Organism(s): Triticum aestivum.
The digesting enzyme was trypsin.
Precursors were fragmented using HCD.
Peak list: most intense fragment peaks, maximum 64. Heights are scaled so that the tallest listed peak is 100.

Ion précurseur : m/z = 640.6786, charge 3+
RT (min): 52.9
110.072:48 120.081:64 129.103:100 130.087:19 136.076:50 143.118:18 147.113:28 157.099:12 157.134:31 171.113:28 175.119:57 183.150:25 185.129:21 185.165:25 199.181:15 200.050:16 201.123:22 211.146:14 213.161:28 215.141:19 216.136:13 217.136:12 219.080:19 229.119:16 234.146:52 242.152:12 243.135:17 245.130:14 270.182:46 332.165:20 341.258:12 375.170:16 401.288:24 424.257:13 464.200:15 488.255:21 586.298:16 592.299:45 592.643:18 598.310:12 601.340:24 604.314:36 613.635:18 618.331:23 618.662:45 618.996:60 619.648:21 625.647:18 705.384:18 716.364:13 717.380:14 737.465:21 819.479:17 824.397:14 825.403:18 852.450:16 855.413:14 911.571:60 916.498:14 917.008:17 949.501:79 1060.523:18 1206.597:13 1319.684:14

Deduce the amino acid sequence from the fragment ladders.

Precursor m/z 640.6786 at 3+ works out to 1919.014 Da neutral mass.

Start at 19.018 (water plus a proton) and follow the y series from the C-terminus:
y1 147.113: +128.095 = K
y2 234.146: +87.033 = S
y4 464.200: +230.054 = a gap consistent with D + D
y5 592.299: +128.099 = K
y6 705.384: +113.085 = L/I
y7 852.450: +147.066 = F
y8 949.501: +97.051 = P
y10 1206.597: +257.096 = a gap consistent with E + Q
y11 1319.684: +113.087 = L/I
Delta mass, final y ion to intact peptide (MH+): 600.34 = residues not identified by this step

In the b series, reading runs from the N-terminus and begins at a proton (1.007):
b2 171.113: +170.106 = a gap consistent with A + V, or G + L/I
b3 270.182: +99.069 = V
b5 488.255: +218.073 = a gap consistent with A + M(+15.99), or M + S
b6 601.340: +113.085 = L/I

Reading, N- to C-terminus: [gap 170.106]V[gap 218.073]LL[gap 257.096]PFLK[gap 230.054]SK (unresolved stretches are given as masses). Leu and Ile weigh the same, so both are written L.

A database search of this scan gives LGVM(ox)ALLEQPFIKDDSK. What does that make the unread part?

The gap of 170.106 is LG, calculated 170.106.
The gap of 218.073 is M(ox)A, calculated 218.073.
The gap of 257.096 is EQ, calculated 257.101.
The gap of 230.054 is DD, calculated 230.054.
The peptide's calculated mass is 1919.007 Da.

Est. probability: 0.99
Fragment ions: 120.081 [Imm-F] | 129.103 [y1-H2O+] | 130.087 [y1-NH3+] | 143.118 [a2+] | 147.113 [y1+] | 171.113 [b2+] | 216.136 [y2-H2O+] | 234.146 [y2+] | 270.182 [b3+] | 332.165 [internal-M(ox)AL] | 375.170 [internal-GVM(ox)A] | 424.257 [b5-CH4SO+] | 464.200 [y4+] | 488.255 [b5+] | 592.299 [y5+] | 601.340 [b6+] | 705.384 [y6+] | 716.364 [internal-PFIKDD] | 852.450 [y7+] | 949.501 [y8+] | 1206.597 [y10+] | 1319.684 [y11+]